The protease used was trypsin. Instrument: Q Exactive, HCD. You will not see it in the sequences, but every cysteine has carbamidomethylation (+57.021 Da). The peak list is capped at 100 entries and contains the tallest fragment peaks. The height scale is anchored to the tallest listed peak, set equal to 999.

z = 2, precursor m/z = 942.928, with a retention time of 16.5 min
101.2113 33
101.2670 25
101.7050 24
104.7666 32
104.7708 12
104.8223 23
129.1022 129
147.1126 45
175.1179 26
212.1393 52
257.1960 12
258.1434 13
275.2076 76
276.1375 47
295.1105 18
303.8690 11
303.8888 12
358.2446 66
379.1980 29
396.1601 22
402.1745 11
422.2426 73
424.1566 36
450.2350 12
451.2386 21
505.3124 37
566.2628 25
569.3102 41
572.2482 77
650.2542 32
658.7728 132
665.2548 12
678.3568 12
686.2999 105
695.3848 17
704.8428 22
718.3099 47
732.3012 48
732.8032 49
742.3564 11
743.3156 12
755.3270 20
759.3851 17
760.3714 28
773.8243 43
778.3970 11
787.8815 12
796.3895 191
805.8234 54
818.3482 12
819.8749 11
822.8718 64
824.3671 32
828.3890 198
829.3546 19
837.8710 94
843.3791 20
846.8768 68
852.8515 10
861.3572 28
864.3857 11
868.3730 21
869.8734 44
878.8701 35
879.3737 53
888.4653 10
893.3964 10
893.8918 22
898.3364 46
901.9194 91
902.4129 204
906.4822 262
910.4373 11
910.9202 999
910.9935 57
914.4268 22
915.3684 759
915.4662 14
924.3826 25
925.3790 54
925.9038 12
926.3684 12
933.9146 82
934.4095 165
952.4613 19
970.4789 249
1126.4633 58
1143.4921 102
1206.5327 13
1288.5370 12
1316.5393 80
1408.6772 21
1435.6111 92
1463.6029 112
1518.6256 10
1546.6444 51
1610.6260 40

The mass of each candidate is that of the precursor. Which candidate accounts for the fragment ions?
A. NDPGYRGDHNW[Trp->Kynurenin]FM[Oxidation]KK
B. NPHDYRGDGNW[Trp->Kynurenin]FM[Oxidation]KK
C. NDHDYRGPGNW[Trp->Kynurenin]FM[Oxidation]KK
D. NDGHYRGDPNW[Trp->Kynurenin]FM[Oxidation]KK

Answer D: NDGHYRGDPNW[Trp->Kynurenin]FM[Oxidation]KK. Matched b and y ion counts: 14 for A, 13 for B, 14 for C and 18 for D.

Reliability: strong
Fragment ions:
ion	m/z
precursor-CH4SO^2	910.9202
b(8)	915.3684
y(7)-CH4SO	906.4822
y(7)	970.4789
y(13)^2	828.3890
y(13)-CH4SO^2	796.3895
precursor-NH3^2	934.4095
b(11)^2	658.7728
y(1)-H2O	129.1022
b(12)	1463.6029
a(12)	1435.6111
precursor-H2O^2	933.9146
b(11)	1316.5393
y(2)	275.2076
y(3)	422.2426
y(3)-CH4SO	358.2446
b(10)	1126.4633
b(13)^2	805.8234
b(13)-CH4SO	1546.6444
b(12)^2 iso1	732.8032
b(12)^2	732.3012
b(8)-NH3	898.3364
y(1)	147.1126
b(14)^2	869.8734
y(4)	569.3102
b(13)	1610.6260
y(4)-CH4SO	505.3124
b(4)	424.1566
b(11)-NH3^2	650.2542
b(14)-NH3^2	861.3572
a(4)	396.1601
y(5)	759.3851
y(5)-CH4SO	695.3848
a(11)	1288.5370
b(6)	743.3156
y(2)-H2O	257.1960
y(13)-NH3^2	819.8749
y(5)-NH3	742.3564
int. PNW[Trp->Kynurenin]	402.1745